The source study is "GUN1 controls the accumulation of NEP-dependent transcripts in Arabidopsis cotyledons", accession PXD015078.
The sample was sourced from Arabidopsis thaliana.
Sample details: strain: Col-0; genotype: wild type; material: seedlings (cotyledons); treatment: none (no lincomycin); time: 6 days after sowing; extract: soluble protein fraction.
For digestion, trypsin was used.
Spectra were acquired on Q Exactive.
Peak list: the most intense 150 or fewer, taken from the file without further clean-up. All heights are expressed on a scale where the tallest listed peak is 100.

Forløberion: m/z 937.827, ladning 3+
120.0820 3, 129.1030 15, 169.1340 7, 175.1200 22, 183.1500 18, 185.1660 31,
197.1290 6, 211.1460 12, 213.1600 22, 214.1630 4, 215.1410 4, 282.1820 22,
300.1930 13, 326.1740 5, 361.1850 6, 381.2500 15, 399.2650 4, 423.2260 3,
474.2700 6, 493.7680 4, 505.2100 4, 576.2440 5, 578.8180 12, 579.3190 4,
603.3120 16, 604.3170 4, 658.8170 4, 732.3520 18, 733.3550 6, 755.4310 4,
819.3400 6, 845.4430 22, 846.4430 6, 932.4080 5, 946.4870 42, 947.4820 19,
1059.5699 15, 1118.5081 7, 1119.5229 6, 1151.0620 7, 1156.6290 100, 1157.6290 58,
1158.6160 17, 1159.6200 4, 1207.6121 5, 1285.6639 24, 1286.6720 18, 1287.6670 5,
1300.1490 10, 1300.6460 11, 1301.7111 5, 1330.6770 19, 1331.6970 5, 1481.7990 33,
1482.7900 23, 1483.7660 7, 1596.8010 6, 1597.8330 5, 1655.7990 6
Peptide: VLSVLNEATC[Carbamidomethyl]KDPVEPLTLEEIADR
Reliability: 99%
Modified residues: carbamidomethylation on C10; Elemental formula: C121H203N31O43S; Calculated mass: 2810.4372 Da; Explained intensity: 86%; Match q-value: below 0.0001; Precursor neutral mass: 2810.459 Da; Order taken from the database: V1-L2, L5-E7, A8-K11, P13-V14, A23-D24
What each peak is: 1156.6290 = y10+ | 1157.6290 = y10+ isotope | 946.4870 = y8+ | 1481.7990 = y13+ | 185.1660 = a2+ | 1285.6639 = y11+ | 1482.7900 = y13+ isotope | 845.4430 = y7+ | 282.1820 = b3-H2O+ | 213.1600 = b2+ | 175.1200 = y1+ | 1330.6770 = b12+ | 947.4820 = y8+ isotope | 732.3520 = y6+ | 183.1500 = int. PL-CO | 1286.6720 = y11+ isotope | 603.3120 = y5+ | 1059.5699 = y9+ | 381.2500 = b4-H2O+ | 300.1930 = b3+ | 578.8180 = y10++ | 211.1460 = int. PL | 1300.6460 = y23++ isotope | 1300.1490 = y23++ | 169.1340 = int. PV-CO | 197.1290 = int. PV | 846.4430 = y7+ isotope | 1596.8010 = y14+ | 361.1850 = y3+ | 474.2700 = y4+ | 733.3550 = y6+ isotope | 326.1740 = int. PVE | 1287.6670 = y11+ 2nd isotope | 579.3190 = y10++ isotope | 505.2100 = int. TC[Carbamidomethyl]KD | 604.3170 = y5+ isotope | 755.4310 = b7+ | 214.1630 = b2+ isotope | 215.1410 = int. LT | 399.2650 = b4+ | 423.2260 = y7++